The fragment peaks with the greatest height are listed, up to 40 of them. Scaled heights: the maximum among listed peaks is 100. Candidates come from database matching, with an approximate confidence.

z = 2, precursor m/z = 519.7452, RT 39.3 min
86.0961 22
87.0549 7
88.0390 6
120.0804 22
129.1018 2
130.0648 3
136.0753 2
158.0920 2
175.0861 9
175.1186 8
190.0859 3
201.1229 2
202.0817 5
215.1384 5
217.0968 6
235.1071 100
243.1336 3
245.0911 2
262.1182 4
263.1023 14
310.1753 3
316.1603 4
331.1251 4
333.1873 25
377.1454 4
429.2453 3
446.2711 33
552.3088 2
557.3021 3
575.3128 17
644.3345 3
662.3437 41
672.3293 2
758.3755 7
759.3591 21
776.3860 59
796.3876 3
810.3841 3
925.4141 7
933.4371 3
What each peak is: 175.1186 -> y1; 333.1873 -> y3; 446.2711 -> y4; 575.3128 -> y5; 662.3437 -> y6; 776.3860 -> y7; 263.1023 -> b2; 377.1454 -> b3; 158.0920 -> y1-NH3; 316.1603 -> y3-NH3; 429.2453 -> y4-NH3; 557.3021 -> y5-H2O; 644.3345 -> y6-H2O; 758.3755 -> y7-H2O; 759.3591 -> y7-NH3; 245.0911 -> b2-H2O; 88.0390 -> a1; 235.1071 -> a2; 202.0817 -> internal NS; 215.1384 -> internal EI-CO; 243.1336 -> internal EI; 262.1182 -> internal FN; 331.1251 -> internal NSE; 86.0961 -> L/I immonium; 87.0549 -> N immonium; 120.0804 -> F immonium
Peptide call: DFNSEIGTR
Probability correct: 99%
Also possible: none close
Formula: C43H67N13O17; Theoretical neutral mass: 1037.4778 Da; Bond coverage: 6 of 8; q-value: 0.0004; Termini: one end was not made by the enzyme

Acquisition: The sample material stems from Arabidopsis thaliana. Sample conditions: genotype: DCS2 overexpression (YFP tag); treatment: immunoprecipitation bait DCS2 (YFP tag). The sample was digested using trypsin. Mass spectrometer Orbitrap Fusion, fragmentation HCD.